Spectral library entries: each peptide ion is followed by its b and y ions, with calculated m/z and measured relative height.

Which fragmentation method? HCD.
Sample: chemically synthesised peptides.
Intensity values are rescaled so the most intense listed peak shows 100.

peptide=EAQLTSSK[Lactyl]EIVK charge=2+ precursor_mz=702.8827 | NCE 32
147.113 46 y1
201.087 12 b2
246.181 17 y2
329.146 71 b3
359.265 12 y3
431.748 1 y7 2+
442.230 13 b4
482.271 4 y8 2+
488.308 15 y4
543.277 3 b5
602.843 1 y10 2+
638.361 1 y11 2+
688.424 11 y5
717.341 4 b7
775.456 37 y6
862.488 61 y7
963.536 100 y8
1046.500 1 b9
1076.620 51 y9
1159.584 1 b10
1204.678 1 y10
1258.652 1 b11
1275.715 1 y11

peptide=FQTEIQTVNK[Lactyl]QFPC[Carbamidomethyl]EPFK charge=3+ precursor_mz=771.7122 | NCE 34
147.113 57 y1
276.134 67 b2
294.181 18 y2
377.182 21 b3
391.234 100 y3
462.718 12 y7 2+
506.225 30 b4
520.277 23 y4
848.415 18 b7

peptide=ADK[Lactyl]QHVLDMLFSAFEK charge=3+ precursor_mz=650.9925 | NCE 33
147.113 15 y1
187.071 11 b2
276.155 20 y2
326.656 14 b5 2+
364.684 3 y6 2+
376.190 5 b6 2+
387.187 9 b3
423.224 30 y3
432.732 2 b7 2+
490.246 24 b8 2+
494.261 24 y4
515.246 5 b4
555.766 4 b9 2+
581.293 64 y5
612.308 2 b10 2+
652.305 31 b5
718.866 4 y12 2+
728.361 100 y6
729.358 37 b12 2+
751.373 30 b6
841.445 32 y7
864.457 12 b7
882.953 4 y14 2+
940.467 5 y15 2+
972.486 13 y8
979.484 75 b8
1087.513 17 y9
1110.525 39 b9
1200.597 13 y10
1223.609 9 b10
1299.665 5 y11
1436.724 2 y12

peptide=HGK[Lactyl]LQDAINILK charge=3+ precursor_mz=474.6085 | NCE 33
147.113 21 y1
187.144 1 y3 2+
195.088 21 b2
198.106 20 b3 2+
244.166 2 y4 2+
254.648 4 b4 2+
260.197 31 y2
318.677 5 b5 2+
373.281 10 y3
376.190 8 b6 2+
395.204 100 b3
487.324 36 y4
508.288 61 b4
600.408 28 y5
636.346 11 b5
671.445 22 y6
751.373 16 b6
786.472 31 y7
822.410 10 b7
1049.537 3 b9

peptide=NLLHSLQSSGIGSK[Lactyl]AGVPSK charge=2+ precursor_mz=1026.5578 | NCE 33
147.113 13 y1
228.134 15 b2
234.145 15 y2
331.198 100 y3
341.218 10 b3
430.266 8 y4
478.277 18 b4
487.287 11 y5
558.325 11 y6
565.309 12 b5
678.393 6 b6
806.452 10 b7
845.473 4 y8
856.452 6 y17 2+
893.484 4 b8
902.494 7 y9
980.516 5 b9
1037.537 7 b10
1072.600 4 y11
1150.621 10 b11
1159.632 4 y12
1207.643 4 b12
1246.664 7 y13
1294.675 7 b13
1374.722 6 y14
1487.806 5 y15
1494.791 5 b14
1565.828 4 b15
1574.838 6 y16
1622.850 4 b16
1721.918 7 b17

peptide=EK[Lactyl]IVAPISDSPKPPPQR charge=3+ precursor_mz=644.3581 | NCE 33
175.119 13 y1
249.145 1 y4 2+
297.672 1 y5 2+
303.178 1 y2
330.166 31 b2
361.719 1 y6 2+
400.230 3 y3
410.245 1 y7 2+
443.250 10 b3
453.761 6 y8 2+
497.283 10 y4
511.275 1 y9 2+
542.318 1 b4
554.791 16 y10 2+
556.795 1 b10 2+
594.336 54 y5
611.333 6 y11 2+
613.356 1 b5
659.859 100 y12 2+
695.378 61 y13 2+
722.431 4 y6
744.912 36 y14 2+
801.454 19 y15 2+
819.484 24 y7
906.516 17 y8
1021.543 7 y9
1108.575 20 y10
1221.659 6 y11
1318.711 11 y12
1389.749 3 y13

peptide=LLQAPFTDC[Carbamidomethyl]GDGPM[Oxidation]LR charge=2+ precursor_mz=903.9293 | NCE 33
175.119 47 y1
227.175 70 b2
288.203 11 y2
355.234 100 b3
426.271 27 b4
532.291 12 y4
589.313 90 y5
704.340 8 y6
761.361 21 y7

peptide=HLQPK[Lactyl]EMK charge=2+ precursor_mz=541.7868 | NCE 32
147.113 35 y1
251.150 100 b2
278.153 34 y2
304.160 1 y4 2+
338.692 7 b5 2+
352.686 1 y5 2+
379.209 23 b3
403.214 1 b6 2+
407.196 7 y3
473.257 2 y7 2+
607.312 7 y4
676.378 5 b5
704.365 71 y5
805.420 24 b6
832.423 24 y6
936.461 5 b7
945.507 26 y7

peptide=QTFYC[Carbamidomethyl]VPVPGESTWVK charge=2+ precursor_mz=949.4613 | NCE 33
147.113 5 y1
230.114 17 b2
246.181 5 y2
377.182 11 b3
432.261 8 y3
533.308 6 y4
540.245 7 b4
620.340 8 y5
749.383 2 y6
806.404 3 y7
885.432 4 y15 2+
903.457 100 y8
1002.525 6 y9
1099.578 69 y10
1198.647 11 y11
1358.677 8 y12
1521.741 5 y13